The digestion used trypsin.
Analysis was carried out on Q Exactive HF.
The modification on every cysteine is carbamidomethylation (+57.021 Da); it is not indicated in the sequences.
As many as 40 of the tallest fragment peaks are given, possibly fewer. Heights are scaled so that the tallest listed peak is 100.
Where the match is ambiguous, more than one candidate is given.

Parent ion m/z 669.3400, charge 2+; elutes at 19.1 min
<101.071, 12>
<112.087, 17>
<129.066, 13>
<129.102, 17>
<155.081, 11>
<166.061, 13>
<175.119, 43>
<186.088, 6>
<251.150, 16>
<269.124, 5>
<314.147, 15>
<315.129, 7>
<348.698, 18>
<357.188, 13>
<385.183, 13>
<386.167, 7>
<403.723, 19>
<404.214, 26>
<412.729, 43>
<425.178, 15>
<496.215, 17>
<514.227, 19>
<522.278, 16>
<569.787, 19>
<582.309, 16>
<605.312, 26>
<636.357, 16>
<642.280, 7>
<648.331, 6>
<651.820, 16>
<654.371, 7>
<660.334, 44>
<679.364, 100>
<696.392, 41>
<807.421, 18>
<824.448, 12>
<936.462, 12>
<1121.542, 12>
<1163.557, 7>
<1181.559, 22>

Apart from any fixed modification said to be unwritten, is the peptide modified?
Modifications to report: none.

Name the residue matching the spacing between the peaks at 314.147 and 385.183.
The gap comes to 71.036. The residue that fits is alanine (A), residue mass 71.037.

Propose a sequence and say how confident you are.
GAAGGAEQPGPGGRR - 99%

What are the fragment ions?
{"101.071": "a2+", "112.087": "imm(R-NH3)", "129.066": "b2+", "155.081": "internal PG", "175.119": "y1+", "186.088": "internal AGG", "269.124": "internal GPGG", "314.147": "b5+", "315.129": "internal GGAE", "348.698": "y7++", "357.188": "a6+", "385.183": "b6+", "386.167": "internal GAEQ", "404.214": "y8-NH3++", "412.729": "y8++", "496.215": "b7-H2O+", "514.227": "b7+", "522.278": "internal PGPGGR", "569.787": "y12++", "582.309": "y6-NH3+", "605.312": "y13++", "642.280": "b8+", "660.334": "parent-H2O++", "679.364": "y7-NH3+", "696.392": "y7+", "807.421": "y8-NH3+", "824.448": "y8+", "936.462": "y9-NH3+", "1121.542": "y12-NH3+", "1163.557": "b14+"}

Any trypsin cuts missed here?
Missed cleavages: 1; C-terminal to R14.

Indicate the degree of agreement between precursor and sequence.
The computed m/z is 669.3371; the error is therefore +4.4 ppm.